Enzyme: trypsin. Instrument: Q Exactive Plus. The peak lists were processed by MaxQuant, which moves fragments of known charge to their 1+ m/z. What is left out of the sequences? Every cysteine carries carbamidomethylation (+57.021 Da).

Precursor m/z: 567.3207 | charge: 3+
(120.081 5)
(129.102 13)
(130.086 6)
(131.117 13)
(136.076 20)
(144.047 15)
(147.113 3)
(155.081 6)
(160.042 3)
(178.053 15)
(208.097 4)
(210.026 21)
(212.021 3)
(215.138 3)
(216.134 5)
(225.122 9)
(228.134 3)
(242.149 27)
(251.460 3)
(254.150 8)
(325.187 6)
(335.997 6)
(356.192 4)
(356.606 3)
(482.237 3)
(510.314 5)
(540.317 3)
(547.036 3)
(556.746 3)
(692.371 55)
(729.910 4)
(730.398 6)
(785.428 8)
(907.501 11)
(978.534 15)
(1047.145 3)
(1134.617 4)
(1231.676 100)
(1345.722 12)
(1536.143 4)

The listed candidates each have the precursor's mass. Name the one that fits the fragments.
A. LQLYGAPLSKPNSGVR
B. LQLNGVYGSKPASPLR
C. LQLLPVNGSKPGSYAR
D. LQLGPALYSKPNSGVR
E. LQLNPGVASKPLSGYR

It is E, LQLNPGVASKPLSGYR. Matched fragment ions of the b and y series: 3 for A, 4 for B, 3 for C, 3 for D and 9 for E.

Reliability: 99%
Ion assignments:
136.08 → imm Y
155.08 → int PG
216.13 → int SK
225.12 → b2-NH3
228.13 → int LN
242.15 → b2
254.15 → int PGV
325.19 → int LNP
356.19 → int QLN
482.24 → y4
692.37 → y6
729.91 → y14^2
785.43 → y15-NH3^2
907.50 → y8
978.53 → y9
1134.62 → y11
1231.68 → y12
1345.72 → y13